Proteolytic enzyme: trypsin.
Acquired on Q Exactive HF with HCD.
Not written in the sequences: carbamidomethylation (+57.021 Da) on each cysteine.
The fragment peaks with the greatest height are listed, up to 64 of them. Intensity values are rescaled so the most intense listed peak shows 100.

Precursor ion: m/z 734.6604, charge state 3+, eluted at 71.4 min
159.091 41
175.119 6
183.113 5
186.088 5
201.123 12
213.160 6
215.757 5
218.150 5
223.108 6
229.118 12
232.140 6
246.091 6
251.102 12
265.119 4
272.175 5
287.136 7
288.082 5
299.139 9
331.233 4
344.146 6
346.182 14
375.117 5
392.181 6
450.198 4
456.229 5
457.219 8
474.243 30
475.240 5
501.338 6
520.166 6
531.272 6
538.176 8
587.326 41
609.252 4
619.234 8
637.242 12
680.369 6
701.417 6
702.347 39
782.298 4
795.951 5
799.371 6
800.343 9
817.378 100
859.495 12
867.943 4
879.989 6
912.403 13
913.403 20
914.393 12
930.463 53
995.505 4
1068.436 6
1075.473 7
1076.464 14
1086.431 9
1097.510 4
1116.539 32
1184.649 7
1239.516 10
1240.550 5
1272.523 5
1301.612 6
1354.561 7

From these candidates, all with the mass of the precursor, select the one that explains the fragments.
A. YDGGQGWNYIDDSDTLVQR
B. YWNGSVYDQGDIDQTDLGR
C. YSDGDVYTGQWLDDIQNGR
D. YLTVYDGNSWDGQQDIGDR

Answer C: YSDGDVYTGQWLDDIQNGR.

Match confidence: high
Fragment ions: 817.38 (y(7)), 930.46 (y(8)), 587.33 (y(5)), 159.09 (immonium W), 702.35 (y(6)), 1116.54 (y(9)), 474.24 (y(4)), 346.18 (y(3)), 201.12 (internal-LD-CO), 229.12 (internal-LD), 637.24 (b(6)), 251.10 (b(2)), 800.34 (y(7)-NH3), 1086.43 (b(10)), 538.18 (b(5)), 619.23 (b(6)-H2O), 457.22 (y(4)-NH3), 287.14 (internal-TGQ), 344.15 (internal-LDD), 175.12 (y(1)), 223.11 (a(2)), 520.17 (b(5)-H2O), 1068.44 (b(10)-H2O), 232.14 (y(2)), 1301.61 (y(11)), 799.37 (y(7)-H2O), 375.12 (internal-SDGD), 1272.52 (b(11)), 456.23 (y(4)-H2O), 186.09 (internal-GQ), 288.08 (internal-DGD), 609.25 (a(6)), 450.20 (internal-YTGQ), 265.12 (internal-YT), 782.30 (b(7)-H2O)